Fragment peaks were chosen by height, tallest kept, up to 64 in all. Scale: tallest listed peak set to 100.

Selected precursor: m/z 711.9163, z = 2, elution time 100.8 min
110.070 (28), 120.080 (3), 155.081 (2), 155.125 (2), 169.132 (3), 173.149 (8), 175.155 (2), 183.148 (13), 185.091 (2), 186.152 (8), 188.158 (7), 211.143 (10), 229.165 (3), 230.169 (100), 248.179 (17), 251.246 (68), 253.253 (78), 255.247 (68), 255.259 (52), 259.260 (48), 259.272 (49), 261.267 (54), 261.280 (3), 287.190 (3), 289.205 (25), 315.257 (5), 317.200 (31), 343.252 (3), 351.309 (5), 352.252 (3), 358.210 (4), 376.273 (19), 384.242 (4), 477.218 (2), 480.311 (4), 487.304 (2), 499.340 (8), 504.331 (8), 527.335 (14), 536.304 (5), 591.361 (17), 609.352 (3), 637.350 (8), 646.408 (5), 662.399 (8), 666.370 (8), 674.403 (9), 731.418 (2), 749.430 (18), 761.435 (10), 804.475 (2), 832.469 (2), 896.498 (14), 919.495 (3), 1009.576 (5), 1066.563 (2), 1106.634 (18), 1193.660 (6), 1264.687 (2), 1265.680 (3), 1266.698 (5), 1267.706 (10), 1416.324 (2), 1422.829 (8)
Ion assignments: F immonium = 120.080; whole tag = 230.169; a1 = 289.205; b1 = 317.200; int. PLF = 358.210; y1 = 376.273; y2-NH3 = 487.304; a3 = 499.340; y2 = 504.331; b3 = 527.335; y3 = 591.361; a4 = 646.408; y4 = 662.399; b4 = 674.403; y5-H2O = 731.418; y5 = 749.430; b5 = 761.435; a6 = 804.475; b6 = 832.469; y6 = 896.498; b7 = 919.495; y7 = 1009.576; y8 = 1106.634; parent = 1422.829
Possible peptides:
* (tmt)-SPLFSASQK(tmt) 99%
Modified residues: a TMT 6/10/11-plex tag on the N-terminus and a TMT 6/10/11-plex tag on K9 | Molecular formula: C59[13C]8H109N13[15N]2O18 | Error: -7.3 ppm | Backbone bonds with an ion: 8 of 8 | Source protein: Vitellogenin (MGAL_10B083961, A0A8B6F3S5) | Protein positions: 2245-2253

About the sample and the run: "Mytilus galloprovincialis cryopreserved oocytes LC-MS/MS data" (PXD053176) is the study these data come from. Sample: Mytilus galloprovincialis. Conditions of this sample: material: oocytes; multiplexed conditions: seawater control, DMSO 1.5 M, ethylene glycol 1.5 M, each cryoprotectant with flash freezing or monitored slow freezing; fraction: 7. The enzyme used for digestion was trypsin. Mass spectrometer: LTQ Orbitrap Elite.